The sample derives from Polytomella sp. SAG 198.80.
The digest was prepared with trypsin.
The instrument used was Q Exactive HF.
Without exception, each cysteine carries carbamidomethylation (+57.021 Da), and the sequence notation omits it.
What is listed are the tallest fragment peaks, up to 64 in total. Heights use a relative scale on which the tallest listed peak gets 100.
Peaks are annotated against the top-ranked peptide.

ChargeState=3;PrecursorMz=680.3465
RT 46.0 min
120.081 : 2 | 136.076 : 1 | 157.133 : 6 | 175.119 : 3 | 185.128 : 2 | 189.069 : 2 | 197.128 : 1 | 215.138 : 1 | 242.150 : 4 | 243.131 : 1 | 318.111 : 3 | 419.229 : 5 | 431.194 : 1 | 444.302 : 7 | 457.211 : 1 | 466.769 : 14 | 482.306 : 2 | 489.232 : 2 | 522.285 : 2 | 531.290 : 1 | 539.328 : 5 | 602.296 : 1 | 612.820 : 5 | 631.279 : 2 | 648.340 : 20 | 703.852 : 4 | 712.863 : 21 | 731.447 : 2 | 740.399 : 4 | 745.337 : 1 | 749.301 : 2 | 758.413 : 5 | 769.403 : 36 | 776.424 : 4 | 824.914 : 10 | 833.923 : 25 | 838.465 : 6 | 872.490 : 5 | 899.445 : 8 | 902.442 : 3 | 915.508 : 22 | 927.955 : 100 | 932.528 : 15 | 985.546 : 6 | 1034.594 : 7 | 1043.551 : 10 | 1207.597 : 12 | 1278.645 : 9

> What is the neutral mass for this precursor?
The neutral mass is 2038.018 Da, from (m/z − 1.00728) × 3.

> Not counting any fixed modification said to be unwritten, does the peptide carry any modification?
No modification to report.

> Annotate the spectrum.
y1 +R: 175.119
y3 +LR: 444.302
y7: 932.528
y7(2+): 466.769
y8(2+) +E: 531.290
y9(2+) +Y: 612.820
y10(2+) +A: 648.340
y11(2+) +E: 712.863
y12(2+) +L: 769.403
y13(2+) +E: 833.923
y14(2+) +M: 899.445
y15(2+) +G: 927.955
b2 +AI: 185.128
b3 +G: 242.150
y7-NH3: 915.508
y8-H2O(2+): 522.285
y10-NH3: 1278.645
y11-H2O(2+): 703.852
y13-H2O(2+): 824.914
a2: 157.133
GM internal: 189.069
GME internal: 318.111
IGME internal: 431.194
PYLD internal: 489.232
PYLDLR internal: 758.413
imm(Y): 136.076

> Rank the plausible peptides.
{"AIGMELEAYEPYLDLRR": "very high"}

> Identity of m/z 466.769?
The signal at m/z 466.769 corresponds to y7(2+), namely the last 7 residues (PYLDLRR), charge 2+.

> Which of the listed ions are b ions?
b2 and b3.